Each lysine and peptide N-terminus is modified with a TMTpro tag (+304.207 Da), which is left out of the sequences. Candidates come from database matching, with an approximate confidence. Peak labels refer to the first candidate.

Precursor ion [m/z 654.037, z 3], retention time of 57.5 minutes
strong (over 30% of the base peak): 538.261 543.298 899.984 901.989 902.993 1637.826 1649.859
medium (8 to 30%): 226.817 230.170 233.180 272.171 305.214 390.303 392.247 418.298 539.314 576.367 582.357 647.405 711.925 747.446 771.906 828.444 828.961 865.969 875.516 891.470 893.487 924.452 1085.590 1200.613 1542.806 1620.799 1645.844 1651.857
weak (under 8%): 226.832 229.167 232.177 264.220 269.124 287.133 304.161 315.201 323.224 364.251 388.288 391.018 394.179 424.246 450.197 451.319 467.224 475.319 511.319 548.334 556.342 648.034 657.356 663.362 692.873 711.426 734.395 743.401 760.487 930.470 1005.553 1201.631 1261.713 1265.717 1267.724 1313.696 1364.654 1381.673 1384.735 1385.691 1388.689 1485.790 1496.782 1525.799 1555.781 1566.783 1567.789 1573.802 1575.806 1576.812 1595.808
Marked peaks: y_2 +ER 304.161, y_3 +Y 467.224, y_4 +A 538.261, y_6 +KD 1085.590, y_6(2+) 543.298, y_7 +D 1200.613, y_8 +I 1313.696, y_8(2+) 657.356, y_9 +A 1384.735, y_9(2+) 692.873, y_10 +T 1485.790, y_10(2+) 743.401, y_11 +G 1542.806, y_11(2+) 771.906, b_1 +I 418.298, b_2 +G 475.319, b_3 +T 576.367, b_4 +A 647.405, b_5 +I 760.487, b_6 +D 875.516, b_8(2+) +KD 711.925, b_9(2+) +A 747.446, y_2-NH3 287.133, y_3-NH3 450.197, y_10-H2O(2+) 734.395, a_1 390.303, precursor-H2O(3+) 648.034, int. DKD 663.362, whole tag 305.214
Likeliest peptide: IGTAIDKDAYER
Conf.: very strong, 99%
Lower-ranked matches: none
Formula: C74[13C]14H144N18[15N]4O27
Calculated monoisotopic mass: 1959.0922 Da
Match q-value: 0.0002
Protein: Ribonuclease R (vacB, Q6MQN7)

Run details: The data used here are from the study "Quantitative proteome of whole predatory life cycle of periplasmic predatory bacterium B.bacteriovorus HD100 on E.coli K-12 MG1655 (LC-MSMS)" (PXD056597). In terms of species, the sample is from Bdellovibrio bacteriovorus HD100. Sample conditions: strain: HD100 and K-12 MG1655; material: cell pellet; genotype: wild type; medium: Ca/HEPES buffer. Proteolytic enzyme: trypsin. For these measurements the instrument was Orbitrap Fusion Lumos.